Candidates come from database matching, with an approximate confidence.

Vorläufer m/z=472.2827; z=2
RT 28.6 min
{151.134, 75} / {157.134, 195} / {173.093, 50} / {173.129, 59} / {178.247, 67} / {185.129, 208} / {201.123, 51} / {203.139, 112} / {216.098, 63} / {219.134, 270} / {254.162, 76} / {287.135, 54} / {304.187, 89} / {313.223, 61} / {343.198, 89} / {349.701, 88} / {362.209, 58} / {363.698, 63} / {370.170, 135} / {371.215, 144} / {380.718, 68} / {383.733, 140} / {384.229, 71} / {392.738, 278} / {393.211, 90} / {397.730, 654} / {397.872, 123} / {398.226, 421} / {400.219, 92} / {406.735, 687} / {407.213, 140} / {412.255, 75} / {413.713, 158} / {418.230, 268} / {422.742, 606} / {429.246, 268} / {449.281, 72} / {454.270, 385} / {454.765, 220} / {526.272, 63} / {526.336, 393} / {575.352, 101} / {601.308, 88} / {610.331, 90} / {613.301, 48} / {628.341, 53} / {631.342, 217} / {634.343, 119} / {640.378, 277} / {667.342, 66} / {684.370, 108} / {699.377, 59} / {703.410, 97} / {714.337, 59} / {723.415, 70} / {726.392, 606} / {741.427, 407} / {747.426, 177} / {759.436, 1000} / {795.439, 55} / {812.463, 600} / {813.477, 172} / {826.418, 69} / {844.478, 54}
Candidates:
* AIKNVNTAL (99%)
Modified residues: none | Molecular formula: C41H74N12O13 | Monoisotopic mass: 942.5498 Da | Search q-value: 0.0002 | Protein's organism: Homo sapiens | Measured neutral mass: 942.551 Da | Residues whose order the peaks leave open: A1-I2, N4-V5
Labelled peaks: 203.14: y2, 304.19: y3, 418.23: y4, 631.34: y6, 759.44: y7, 185.13: b2, 313.22: b3, 526.34: b5, 640.38: b6, 741.43: b7, 371.22: b7++, 812.46: b8, 406.74: b8++, 400.22: y4-H2O, 723.42: b7-H2O, 362.21: b7-H2O++, 795.44: b8-NH3, 397.73: b8-H2O++, 398.23: b8-NH3++, 157.13: a2, 173.09: int TA, 216.10: int NT, 287.14: int NTA
Likely co-fragmented peptide: SPGQRSISL (2+), giving 219.13: y2, 370.17: b4, 526.27: b5, 575.35: y5, 703.41: y6, 726.39: b7

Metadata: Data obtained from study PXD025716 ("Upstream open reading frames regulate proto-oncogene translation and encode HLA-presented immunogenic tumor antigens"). The sample was obtained from Homo sapiens. Conditions of this sample: material: CD34-enriched hematopoietic progenitor cells from mobilized blood; clinical group: benign (no hematological malignancy); extract: HLA class I peptides (W6/32 immunoaffinity); method: nano-LC-MS/MS, Orbitrap Fusion Lumos, CID, positive. The peptides were measured without protease digestion. Fragmentation was done with CID.